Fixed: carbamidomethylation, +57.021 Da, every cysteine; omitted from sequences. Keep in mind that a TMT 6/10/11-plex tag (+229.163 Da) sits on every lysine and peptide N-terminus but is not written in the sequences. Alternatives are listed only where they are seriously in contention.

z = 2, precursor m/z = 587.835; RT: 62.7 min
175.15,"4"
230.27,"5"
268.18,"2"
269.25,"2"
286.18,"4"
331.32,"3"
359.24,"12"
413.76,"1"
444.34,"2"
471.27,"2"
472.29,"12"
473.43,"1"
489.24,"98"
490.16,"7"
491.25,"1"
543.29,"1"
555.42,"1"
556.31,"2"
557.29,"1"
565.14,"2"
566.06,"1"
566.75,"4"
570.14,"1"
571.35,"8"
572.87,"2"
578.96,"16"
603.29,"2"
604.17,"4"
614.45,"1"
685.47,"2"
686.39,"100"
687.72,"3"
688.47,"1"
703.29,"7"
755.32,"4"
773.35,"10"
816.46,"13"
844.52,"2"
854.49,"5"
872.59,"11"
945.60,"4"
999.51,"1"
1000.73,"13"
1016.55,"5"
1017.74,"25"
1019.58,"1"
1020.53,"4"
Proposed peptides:
  EITDQLAR (confidence 70%)
  ETQDILAR (confidence 10%)
  LEAETVQR (confidence 5%)
Another sequence also explains some of the peaks.
Peak identities (top candidate):
686.39,y6-NH3
578.96,precursor-H2O 2+
1000.73,b7
816.46,y7 or b5
472.29,b2
359.24,b1 or y3
703.29,y6
175.15,y1
331.32,a1
556.31,b3-NH3
685.47,y6-H2O
444.34,a2
473.43,b2 13C

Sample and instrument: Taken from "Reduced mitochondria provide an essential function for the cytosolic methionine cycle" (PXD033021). Sample organism: Paratrimastix pyriformis. Experimental condition: material: cells; tmt channels: differential centrifugation subcellular fractions (LOPIT). Digested with trypsin. The instrument was Orbitrap Fusion, and the fragmentation method was CID. Fragment m/z values are accurate only to about 0.5.